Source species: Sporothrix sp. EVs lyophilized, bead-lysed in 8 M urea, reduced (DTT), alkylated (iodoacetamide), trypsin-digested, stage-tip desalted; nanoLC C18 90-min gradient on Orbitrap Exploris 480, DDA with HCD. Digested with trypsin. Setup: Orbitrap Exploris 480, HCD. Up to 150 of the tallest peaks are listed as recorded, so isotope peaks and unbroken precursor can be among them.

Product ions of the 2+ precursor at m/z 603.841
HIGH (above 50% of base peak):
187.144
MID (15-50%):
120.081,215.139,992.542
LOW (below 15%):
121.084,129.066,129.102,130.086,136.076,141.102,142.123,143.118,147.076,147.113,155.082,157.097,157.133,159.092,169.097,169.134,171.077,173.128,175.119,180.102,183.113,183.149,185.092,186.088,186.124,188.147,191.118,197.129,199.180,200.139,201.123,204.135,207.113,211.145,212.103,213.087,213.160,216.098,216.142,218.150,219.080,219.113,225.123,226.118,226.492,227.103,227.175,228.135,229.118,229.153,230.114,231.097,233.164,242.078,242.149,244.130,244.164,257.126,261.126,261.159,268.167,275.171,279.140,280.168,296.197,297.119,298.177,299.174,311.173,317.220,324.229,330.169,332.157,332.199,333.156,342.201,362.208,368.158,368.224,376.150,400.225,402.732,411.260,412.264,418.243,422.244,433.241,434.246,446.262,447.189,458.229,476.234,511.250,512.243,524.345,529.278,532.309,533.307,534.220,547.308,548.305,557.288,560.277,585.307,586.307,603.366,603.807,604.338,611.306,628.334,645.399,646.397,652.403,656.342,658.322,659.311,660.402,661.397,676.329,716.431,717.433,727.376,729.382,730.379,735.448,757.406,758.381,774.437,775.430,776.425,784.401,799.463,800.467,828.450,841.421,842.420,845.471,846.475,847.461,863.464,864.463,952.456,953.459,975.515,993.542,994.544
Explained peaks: 120.081 is imm. F, 121.084 is imm. F isotope, 129.102 is y1-H2O, 130.086 is y1-NH3, 147.113 is y1, 186.088 is int(AN), 187.144 is a2, 188.147 is a2 isotope, 191.118 is int(FA-CO), 197.129 is b2-H2O, 200.139 is y2-H2O, 201.123 is y2-NH3, 213.087 is int(TE-H2O), 215.139 is b2, 216.142 is b2 isotope, 218.150 is y2, 219.113 is int(FA), 228.135 is int(NI), 229.118 is int(EV), 231.097 is int(TE), 233.164 is int(IF-CO), 261.159 is int(IF), 299.174 is int(ANI), 317.220 is y3, 330.169 is int(TEV), 332.199 is int(IFA), 333.156 is int(FAN), 362.208 is b3, 433.241 is b4, 434.246 is b4 isotope, 446.262 is y4, 529.278 is b5-H2O, 547.308 is y5, 757.406 is y7-NH3, 774.437 is y7, 828.450 is y8-NH3, 845.471 is y8, 846.475 is y8 isotope, 975.515 is y9-NH3, 992.542 is y9, 993.542 is y9 isotope, 994.544 is y9 2nd isotope
Call: TIFANITEVAK 0.99
Modifications: none
Theoretical neutral mass: 1205.6656 Da
Precursor neutral mass: 1205.667 Da
Residues the ladder does not order: T1-I2, N5-I6